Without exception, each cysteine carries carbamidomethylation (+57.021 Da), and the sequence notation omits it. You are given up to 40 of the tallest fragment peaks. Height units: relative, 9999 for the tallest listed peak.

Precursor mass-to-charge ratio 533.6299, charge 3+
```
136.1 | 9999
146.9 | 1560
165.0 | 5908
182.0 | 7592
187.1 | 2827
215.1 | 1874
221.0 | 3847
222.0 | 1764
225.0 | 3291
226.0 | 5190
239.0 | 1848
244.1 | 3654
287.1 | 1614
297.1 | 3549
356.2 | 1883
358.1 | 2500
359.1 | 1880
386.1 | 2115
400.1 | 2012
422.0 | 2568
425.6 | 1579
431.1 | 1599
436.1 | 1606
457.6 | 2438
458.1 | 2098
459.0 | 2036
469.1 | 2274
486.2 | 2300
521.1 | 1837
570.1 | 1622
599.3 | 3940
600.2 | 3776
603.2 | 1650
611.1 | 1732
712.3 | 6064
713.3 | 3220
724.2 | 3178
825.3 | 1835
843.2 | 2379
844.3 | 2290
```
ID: ITNSQETLIIQNPK - confident, 99%
Mods: none; Theoretical neutral mass: 1597.8675 Da; Share of listed intensity explained: 32%; Bonds covered: 8 of 13; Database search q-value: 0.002; Protein match: 3-phosphoshikimate 1-carboxyvinyltransferase (aroA, Q10VA4); Precursor neutral mass: 1597.868 Da; Order not shown by the fragments: I1-T2, N3-T7
Marked peaks: 146.9 = y1 | 187.1 = a2 | 215.1 = b2 | 226.0 = y2-18 | 244.1 = y2 | 358.1 = y3 | 469.1 = y4-17 | 486.2 = y4 | 599.3 = y5 | 712.3 = y6 | 713.3 = y6 iso1 | 825.3 = y7

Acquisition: The origin of the sample is Trichodesmium erythraeum IMS101. The sample: strain: IMS101. The digest was prepared with trypsin. Data acquired on Orbitrap Fusion. Fragment m/z values are accurate only to about 0.5.